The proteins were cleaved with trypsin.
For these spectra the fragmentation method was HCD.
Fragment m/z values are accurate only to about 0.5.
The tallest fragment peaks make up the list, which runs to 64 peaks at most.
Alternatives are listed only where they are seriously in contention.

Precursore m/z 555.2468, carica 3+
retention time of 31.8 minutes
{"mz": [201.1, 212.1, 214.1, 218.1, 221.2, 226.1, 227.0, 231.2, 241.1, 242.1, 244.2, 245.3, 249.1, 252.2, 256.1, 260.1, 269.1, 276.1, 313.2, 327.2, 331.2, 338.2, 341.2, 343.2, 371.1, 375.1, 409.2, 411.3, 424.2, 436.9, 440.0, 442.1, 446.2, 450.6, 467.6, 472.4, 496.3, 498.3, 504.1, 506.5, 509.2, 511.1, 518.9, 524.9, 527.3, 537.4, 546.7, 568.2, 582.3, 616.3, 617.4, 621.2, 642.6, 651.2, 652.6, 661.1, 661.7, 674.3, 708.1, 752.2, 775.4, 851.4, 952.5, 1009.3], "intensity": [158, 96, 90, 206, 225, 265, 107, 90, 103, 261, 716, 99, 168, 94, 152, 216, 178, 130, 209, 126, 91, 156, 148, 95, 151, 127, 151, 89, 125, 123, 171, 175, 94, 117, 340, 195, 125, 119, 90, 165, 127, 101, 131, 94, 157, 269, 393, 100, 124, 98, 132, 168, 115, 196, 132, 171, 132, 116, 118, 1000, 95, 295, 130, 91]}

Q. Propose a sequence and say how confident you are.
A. FTMHMDHYEEVPK (99%)

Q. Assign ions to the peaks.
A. y2 = 244.2; a2 = 221.2; y4 = 472.4; b2 = 249.1; b7++ = 450.6; y3 = 343.2; b2-H2O = 231.2

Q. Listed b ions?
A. b2 and b7.

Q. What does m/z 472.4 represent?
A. m/z 472.4 is due to y4, that is, the last 4 residues (EVPK), charge 1+.

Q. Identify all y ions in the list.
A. y2, y3 and y4.